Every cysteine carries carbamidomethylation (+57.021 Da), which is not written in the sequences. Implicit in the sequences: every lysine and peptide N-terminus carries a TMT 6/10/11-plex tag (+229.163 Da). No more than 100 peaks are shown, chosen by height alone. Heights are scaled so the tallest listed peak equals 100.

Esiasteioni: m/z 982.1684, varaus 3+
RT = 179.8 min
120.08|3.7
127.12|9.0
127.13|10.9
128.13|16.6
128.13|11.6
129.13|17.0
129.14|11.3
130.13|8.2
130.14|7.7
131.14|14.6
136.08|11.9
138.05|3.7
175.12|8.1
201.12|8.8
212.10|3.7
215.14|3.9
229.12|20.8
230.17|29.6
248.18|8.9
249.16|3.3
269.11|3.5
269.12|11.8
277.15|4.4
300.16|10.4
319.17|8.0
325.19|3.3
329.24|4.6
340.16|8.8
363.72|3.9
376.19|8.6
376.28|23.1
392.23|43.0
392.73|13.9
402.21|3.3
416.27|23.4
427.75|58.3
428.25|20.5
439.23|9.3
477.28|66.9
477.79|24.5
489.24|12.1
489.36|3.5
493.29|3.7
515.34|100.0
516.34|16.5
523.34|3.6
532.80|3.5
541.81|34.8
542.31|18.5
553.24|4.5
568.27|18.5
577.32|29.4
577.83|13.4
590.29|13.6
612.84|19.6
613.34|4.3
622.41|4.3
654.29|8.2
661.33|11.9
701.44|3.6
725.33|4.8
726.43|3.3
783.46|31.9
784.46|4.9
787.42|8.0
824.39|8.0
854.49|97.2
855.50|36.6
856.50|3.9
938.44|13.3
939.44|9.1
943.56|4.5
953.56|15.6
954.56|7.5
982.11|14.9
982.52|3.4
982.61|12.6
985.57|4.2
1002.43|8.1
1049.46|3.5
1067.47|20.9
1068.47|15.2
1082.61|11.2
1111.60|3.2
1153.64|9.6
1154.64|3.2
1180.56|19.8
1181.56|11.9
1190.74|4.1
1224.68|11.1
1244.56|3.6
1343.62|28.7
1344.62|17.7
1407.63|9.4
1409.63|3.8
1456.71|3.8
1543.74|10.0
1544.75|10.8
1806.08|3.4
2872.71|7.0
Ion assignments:
  127.12 reporter
  127.13 reporter
  128.13 reporter
  128.13 reporter
  129.13 reporter
  129.14 reporter
  130.13 reporter
  130.14 reporter
  131.14 reporter
  136.08 immonium Y
  175.12 y1
  212.10 int(PGG)
  230.17 whole tag
  269.12 int(PGGG)
  300.16 int(AVE)
  319.17 y3
  340.16 int(PGGGA)
  402.21 y4-CH4SO
  416.27 b2
  439.23 int(PGGGAV)
  489.24 y5-CH4SO
  515.34 b3
  516.34 b3 13C
  553.24 y5
  590.29 y6-CH4SO
  654.29 y6
  661.33 y7-CH4SO
  725.33 y7
  726.43 b6
  783.46 b7
  784.46 b7 13C
  824.39 y8-CH4SO
  854.49 b8
  855.50 b8 13C
  856.50 b8 13C2
  938.44 y9-CH4SO
  939.44 y9-CH4SO 13C
  953.56 b9
  954.56 b9 13C
  1002.43 y9
  1067.47 y10-CH4SO
  1068.47 y10-CH4SO 13C
  1082.61 b10
  1153.64 b11
  1154.64 b11 13C
  1180.56 y11-CH4SO
  1181.56 y11-CH4SO 13C
  1224.68 b12
  1244.56 y11
  1343.62 y12-CH4SO
  1344.62 y12-CH4SO 13C
  1407.63 y12
  1456.71 y13-CH4SO
  1543.74 y14-CH4SO
  1544.75 y14-CH4SO 13C
Possible peptides:
* SVVPGGGAVEAALSIYLENYATSM[+15.9949]GSR (confidence 0.98)
Error: -0.6 ppm
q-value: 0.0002
Protein's organism: Homo sapiens
Neutral mass: 2943.483 Da

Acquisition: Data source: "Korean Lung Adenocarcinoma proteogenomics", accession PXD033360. The specimen is from Homo sapiens. Sample details: material: lung tissue; clinical group: never-smoker lung adenocarcinoma without EGFR or ALK alteration; extract: tryptic peptides, high-pH reversed-phase fraction, global proteome; fraction: 4. Proteolytic enzyme: trypsin. Instrument = Q Exactive; fragmentation = HCD.